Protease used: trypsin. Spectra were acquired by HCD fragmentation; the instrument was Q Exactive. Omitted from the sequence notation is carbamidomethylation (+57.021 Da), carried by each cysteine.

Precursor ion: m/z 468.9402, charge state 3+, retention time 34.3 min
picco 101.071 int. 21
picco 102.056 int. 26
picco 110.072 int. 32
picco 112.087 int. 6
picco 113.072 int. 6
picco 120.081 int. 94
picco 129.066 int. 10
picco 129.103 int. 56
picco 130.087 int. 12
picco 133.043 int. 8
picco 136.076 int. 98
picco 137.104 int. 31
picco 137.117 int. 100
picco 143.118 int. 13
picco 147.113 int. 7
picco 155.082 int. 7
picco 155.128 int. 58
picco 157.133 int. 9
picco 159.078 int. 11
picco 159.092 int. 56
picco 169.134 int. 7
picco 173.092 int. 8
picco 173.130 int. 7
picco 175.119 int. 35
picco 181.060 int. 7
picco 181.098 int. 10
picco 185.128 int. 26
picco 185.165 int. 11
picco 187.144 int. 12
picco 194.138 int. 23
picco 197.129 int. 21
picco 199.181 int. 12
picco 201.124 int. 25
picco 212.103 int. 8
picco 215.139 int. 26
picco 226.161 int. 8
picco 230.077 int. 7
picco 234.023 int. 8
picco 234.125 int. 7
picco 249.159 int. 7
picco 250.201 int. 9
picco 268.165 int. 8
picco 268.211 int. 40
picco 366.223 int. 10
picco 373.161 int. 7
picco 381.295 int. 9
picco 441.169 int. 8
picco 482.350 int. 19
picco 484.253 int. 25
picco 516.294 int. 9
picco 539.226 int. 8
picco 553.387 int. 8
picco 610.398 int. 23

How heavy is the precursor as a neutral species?
1403.799 Da. Working: subtract the proton mass 1.00728 from the m/z, then multiply by 3.

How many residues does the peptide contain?
The peptide is 14 residues long.

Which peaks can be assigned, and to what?
- y1 +K[Label:13C(6)15N(2)], 155.13
- y2 +L, 268.21
- y3 +I, 381.30
- y4 +T, 482.35
- y5 +A, 553.39
- y6 +G, 610.40
- b2 +GK[Label:13C(6)15N(2)], 194.14
- b4 +AT, 366.22
- y1-H2O, 137.12
- y2-H2O, 250.20

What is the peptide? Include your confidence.
GK[Label:13C(6)15N(2)]ATISNDGATILK[Label:13C(6)15N(2)]
Probability: 99%
Other possibilities: none found